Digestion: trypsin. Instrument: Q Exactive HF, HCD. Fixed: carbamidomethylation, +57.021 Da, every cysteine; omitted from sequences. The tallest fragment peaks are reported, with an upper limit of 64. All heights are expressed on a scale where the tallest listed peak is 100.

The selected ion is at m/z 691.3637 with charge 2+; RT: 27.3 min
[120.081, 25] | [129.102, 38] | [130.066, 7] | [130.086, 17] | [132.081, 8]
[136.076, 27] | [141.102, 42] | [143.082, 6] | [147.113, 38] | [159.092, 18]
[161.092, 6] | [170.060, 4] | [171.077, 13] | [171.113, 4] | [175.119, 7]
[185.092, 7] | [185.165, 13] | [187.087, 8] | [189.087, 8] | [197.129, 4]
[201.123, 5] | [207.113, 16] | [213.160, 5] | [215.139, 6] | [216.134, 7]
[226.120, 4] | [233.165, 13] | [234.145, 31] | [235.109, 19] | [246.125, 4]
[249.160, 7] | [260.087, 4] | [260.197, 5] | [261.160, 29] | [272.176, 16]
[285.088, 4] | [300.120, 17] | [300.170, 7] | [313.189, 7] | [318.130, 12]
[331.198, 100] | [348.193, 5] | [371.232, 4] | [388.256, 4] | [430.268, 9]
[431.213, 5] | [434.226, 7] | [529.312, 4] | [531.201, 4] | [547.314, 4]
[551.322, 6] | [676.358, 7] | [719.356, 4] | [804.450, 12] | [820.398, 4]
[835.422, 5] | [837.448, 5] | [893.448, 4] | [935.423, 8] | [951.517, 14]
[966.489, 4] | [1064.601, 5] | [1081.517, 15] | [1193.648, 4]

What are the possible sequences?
{"STELFKEIAESK": "99%"}

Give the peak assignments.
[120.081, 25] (immonium F) | [129.102, 38] (y1-H2O) | [130.066, 7] (?) | [130.086, 17] (y1-NH3) | [132.081, 8] (?)
[136.076, 27] (?) | [141.102, 42] (?) | [143.082, 6] (?) | [147.113, 38] (y1) | [159.092, 18] (?)
[161.092, 6] (a2) | [170.060, 4] (?) | [171.077, 13] (b2-H2O) | [171.113, 4] (?) | [175.119, 7] (?)
[185.092, 7] (?) | [185.165, 13] (?) | [187.087, 8] (?) | [189.087, 8] (b2) | [197.129, 4] (?)
[201.123, 5] (?) | [207.113, 16] (?) | [213.160, 5] (?) | [215.139, 6] (?) | [216.134, 7] (y2-H2O)
[226.120, 4] (?) | [233.165, 13] (?) | [234.145, 31] (y2) | [235.109, 19] (?) | [246.125, 4] (?)
[249.160, 7] (?) | [260.087, 4] (?) | [260.197, 5] (?) | [261.160, 29] (?) | [272.176, 16] (?)
[285.088, 4] (?) | [300.120, 17] (b3-H2O) | [300.170, 7] (?) | [313.189, 7] (?) | [318.130, 12] (b3)
[331.198, 100] (?) | [348.193, 5] (?) | [371.232, 4] (KEI internal) | [388.256, 4] (?) | [430.268, 9] (?)
[431.213, 5] (b4) | [434.226, 7] (y4) | [529.312, 4] (?) | [531.201, 4] (?) | [547.314, 4] (y5)
[551.322, 6] (?) | [676.358, 7] (y6) | [719.356, 4] (?) | [804.450, 12] (y7) | [820.398, 4] (?)
[835.422, 5] (b7) | [837.448, 5] (?) | [893.448, 4] (?) | [935.423, 8] (?) | [951.517, 14] (y8)
[966.489, 4] (?) | [1064.601, 5] (y9) | [1081.517, 15] (?) | [1193.648, 4] (y10)
Likely interfering peptide: IWDETNAYQIK [z=2] - y2 260.197, b2 300.170, y3 388.256, y4 551.322, y7 837.448, y8 966.489, y9 1081.517